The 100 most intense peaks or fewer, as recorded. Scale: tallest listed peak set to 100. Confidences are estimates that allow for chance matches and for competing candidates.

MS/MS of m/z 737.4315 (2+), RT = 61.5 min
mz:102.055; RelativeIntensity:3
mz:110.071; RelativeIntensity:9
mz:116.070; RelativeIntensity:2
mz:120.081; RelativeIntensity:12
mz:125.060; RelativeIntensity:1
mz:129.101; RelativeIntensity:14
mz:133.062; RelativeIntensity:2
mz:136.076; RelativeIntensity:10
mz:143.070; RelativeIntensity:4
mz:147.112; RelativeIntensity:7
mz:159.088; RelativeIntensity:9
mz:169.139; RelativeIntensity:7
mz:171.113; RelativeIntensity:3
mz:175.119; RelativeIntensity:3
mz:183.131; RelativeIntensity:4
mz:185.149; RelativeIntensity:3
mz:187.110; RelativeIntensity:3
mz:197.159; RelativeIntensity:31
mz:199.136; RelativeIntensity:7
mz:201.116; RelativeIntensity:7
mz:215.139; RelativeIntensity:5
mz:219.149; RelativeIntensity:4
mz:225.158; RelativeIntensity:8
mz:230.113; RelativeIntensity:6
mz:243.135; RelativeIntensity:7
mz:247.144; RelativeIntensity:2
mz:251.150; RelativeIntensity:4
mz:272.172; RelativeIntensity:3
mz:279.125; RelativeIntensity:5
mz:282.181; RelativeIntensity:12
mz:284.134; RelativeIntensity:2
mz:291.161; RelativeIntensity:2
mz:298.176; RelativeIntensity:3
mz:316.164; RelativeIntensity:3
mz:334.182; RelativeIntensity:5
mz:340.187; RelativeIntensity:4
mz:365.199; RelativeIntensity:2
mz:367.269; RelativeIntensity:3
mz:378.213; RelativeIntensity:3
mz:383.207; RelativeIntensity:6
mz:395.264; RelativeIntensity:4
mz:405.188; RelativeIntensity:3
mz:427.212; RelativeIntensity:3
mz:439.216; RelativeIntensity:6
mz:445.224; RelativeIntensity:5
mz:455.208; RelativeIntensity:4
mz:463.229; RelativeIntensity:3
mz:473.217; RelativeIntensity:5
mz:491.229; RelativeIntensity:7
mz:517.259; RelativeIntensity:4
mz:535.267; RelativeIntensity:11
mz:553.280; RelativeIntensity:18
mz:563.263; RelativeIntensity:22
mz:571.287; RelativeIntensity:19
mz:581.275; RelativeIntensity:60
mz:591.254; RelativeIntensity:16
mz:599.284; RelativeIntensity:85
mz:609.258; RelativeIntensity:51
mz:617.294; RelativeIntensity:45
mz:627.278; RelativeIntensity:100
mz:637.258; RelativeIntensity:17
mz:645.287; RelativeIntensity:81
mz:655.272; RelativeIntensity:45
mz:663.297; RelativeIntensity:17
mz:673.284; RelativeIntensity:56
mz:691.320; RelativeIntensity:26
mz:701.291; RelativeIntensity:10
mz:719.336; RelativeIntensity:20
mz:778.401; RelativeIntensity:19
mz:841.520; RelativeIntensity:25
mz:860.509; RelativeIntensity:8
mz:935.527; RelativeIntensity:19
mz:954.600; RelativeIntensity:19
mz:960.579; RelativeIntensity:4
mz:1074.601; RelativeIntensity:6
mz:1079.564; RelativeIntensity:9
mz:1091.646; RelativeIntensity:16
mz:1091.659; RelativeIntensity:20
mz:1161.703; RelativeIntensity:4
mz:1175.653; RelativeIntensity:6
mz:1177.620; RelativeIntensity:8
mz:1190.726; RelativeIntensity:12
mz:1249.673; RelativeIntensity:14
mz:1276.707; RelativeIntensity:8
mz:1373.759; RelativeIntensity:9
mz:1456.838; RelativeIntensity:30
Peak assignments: 175.12: y1, 272.17: y2, 841.52: y7, 954.60: y8, 1091.66: y9, 1190.73: y10, 284.13: b2, 383.21: b3, 365.20: b3-H2O, 102.06: imm(E), 110.07: imm(H)
Interpretation: WPVHLIETLLPR [possible]; or WPVHLLETLLPR [possible]
Observed mass: 1472.848 Da

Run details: For digestion, trypsin was used.